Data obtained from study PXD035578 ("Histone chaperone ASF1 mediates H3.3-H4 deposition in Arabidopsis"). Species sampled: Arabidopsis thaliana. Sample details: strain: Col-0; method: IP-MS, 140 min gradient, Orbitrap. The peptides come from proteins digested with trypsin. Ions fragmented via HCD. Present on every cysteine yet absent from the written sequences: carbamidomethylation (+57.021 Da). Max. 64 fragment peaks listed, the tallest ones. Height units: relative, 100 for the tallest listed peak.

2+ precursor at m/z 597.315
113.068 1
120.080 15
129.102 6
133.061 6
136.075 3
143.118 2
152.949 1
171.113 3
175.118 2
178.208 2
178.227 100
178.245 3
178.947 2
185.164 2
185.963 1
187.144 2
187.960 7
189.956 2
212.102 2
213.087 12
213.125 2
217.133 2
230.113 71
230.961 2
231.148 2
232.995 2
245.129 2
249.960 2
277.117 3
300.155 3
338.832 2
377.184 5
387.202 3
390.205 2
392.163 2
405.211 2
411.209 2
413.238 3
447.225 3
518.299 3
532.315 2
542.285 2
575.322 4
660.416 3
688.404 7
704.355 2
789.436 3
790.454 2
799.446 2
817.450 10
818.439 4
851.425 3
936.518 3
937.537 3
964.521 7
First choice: KFELGLEFPN
Probability: 0.99
Also possible: none
Intensity explained: 50%; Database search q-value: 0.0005; Protein's organism: Schistosoma japonicum; Termini: one end was not made by the enzyme
Explained peaks:
* 120.080 = imm(F)
* 133.061 = y1
* 143.118 = internal LG-CO
* 171.113 = internal LG
* 212.102 = y2-H2O
* 213.087 = y2-NH3
* 217.133 = internal FP-CO
* 230.113 = y2
* 245.129 = internal FP
* 277.117 = internal FE
* 300.155 = internal ELG
* 377.184 = y3
* 387.202 = b3-H2O
* 390.205 = internal FEL
* 405.211 = b3
* 413.238 = internal ELGL
* 447.225 = internal FELG
* 518.299 = b4
* 575.322 = b5
* 688.404 = b6
* 799.446 = b7-H2O
* 817.450 = b7
* 936.518 = a8
* 964.521 = b8